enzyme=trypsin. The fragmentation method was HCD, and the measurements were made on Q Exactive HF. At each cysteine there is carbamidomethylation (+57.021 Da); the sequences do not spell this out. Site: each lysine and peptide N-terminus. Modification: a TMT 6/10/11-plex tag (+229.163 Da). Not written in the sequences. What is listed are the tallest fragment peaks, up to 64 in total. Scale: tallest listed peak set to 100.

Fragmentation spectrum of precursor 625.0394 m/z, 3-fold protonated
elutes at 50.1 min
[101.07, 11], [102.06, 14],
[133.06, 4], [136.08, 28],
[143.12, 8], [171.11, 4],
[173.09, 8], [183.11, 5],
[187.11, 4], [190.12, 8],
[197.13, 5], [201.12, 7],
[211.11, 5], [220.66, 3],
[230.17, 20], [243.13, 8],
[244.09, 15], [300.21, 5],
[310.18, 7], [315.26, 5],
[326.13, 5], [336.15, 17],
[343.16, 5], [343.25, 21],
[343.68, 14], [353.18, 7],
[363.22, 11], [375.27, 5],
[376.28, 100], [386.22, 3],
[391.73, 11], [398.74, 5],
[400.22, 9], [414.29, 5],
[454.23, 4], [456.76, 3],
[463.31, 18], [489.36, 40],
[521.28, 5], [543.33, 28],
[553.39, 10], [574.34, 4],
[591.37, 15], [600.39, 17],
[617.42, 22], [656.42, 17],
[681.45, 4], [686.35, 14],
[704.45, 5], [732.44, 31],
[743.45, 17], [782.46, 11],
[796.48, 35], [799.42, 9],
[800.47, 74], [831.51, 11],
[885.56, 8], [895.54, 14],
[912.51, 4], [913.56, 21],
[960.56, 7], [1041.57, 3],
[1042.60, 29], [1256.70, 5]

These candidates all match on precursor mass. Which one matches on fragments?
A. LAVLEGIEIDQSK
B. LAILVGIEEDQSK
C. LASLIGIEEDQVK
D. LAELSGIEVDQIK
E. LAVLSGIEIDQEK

D - LAELSGIEVDQIK. Matched b and y ions stand at 5 for A, 5 for B, 3 for C, 15 for D and 3 for E.

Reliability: 0.99
Interpreted peaks: 101.07 = imm(Q), 102.06 = imm(E), 143.12 = internal GI-CO, 171.11 = internal GI, 183.11 = internal LS-H2O, 201.12 = internal LS, 230.17 = intact tag, 243.13 = internal EL, 244.09 = internal DQ, 315.26 = a1, 343.16 = internal VDQ, 343.25 = b1, 376.28 = y1, 414.29 = b2, 489.36 = y2, 543.33 = b3, 600.39 = y3-NH3, 617.42 = y3, 656.42 = b4, 732.44 = y4, 743.45 = b5, 782.46 = b6-H2O, 800.47 = b6, 831.51 = y5, 885.56 = a7, 895.54 = b7-H2O, 913.56 = b7, 960.56 = y6, 1042.60 = b8, 1256.70 = b10